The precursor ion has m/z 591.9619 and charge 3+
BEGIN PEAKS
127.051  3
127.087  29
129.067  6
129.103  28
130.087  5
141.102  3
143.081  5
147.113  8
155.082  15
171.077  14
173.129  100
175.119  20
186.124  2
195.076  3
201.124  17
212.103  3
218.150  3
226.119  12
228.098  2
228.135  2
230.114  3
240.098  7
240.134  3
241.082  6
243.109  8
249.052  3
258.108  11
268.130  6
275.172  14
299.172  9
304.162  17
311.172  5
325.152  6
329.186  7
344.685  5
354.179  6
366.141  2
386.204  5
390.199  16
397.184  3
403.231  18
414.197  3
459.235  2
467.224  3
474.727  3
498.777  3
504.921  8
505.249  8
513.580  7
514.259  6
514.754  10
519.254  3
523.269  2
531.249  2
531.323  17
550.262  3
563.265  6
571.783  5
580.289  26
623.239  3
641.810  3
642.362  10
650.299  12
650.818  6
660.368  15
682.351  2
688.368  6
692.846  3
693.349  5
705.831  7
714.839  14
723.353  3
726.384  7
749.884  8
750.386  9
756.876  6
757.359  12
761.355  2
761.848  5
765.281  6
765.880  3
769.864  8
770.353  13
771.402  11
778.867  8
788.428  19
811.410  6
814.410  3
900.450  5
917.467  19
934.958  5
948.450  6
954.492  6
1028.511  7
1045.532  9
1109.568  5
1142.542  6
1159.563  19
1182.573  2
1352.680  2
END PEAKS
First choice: SLQER(+0.98)NQEQEKVER
Reliability: 98%
Lower-ranked matches: none close
Mods: citrullination on R5; Formula: C71H120N24O29; Mass error: -0.8 ppm; Precursor neutral mass: 1772.864 Da; Residues the ladder does not order: S1-L2, E4-R5
Ion assignments: {"173.129": "a2", "175.119": "y1", "201.124": "b2", "230.114": "int(QE-CO)", "240.098": "int(QE-H2O)", "243.109": "int(NQ)", "258.108": "int(QE)", "304.162": "y2", "311.172": "b3-H2O", "329.186": "b3", "386.204": "y3-NH3", "403.231": "y3", "459.235": "y7²⁺", "514.259": "y8-H2O²⁺", "514.754": "y8-NH3²⁺", "523.269": "y8²⁺", "531.323": "y4", "571.783": "y9-NH3²⁺", "580.289": "y9²⁺", "642.362": "y5-H2O", "660.368": "y5", "714.839": "y11-NH3²⁺", "723.353": "y11²⁺", "771.402": "y6-NH3", "778.867": "y12-NH3²⁺", "788.428": "y6", "900.450": "y7-NH3", "917.467": "y7", "1028.511": "y8-NH3", "1045.532": "y8", "1142.542": "y9-NH3", "1159.563": "y9"}

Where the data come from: Derived from Homo sapiens. Experimental condition: material: colon mucosa biopsy (sigmoid); clinical group: healthy control; method: nanoLC C18, Q Exactive Plus, positive DDA, label-free. Cleavage enzyme: trypsin. For these spectra the fragmentation method was HCD.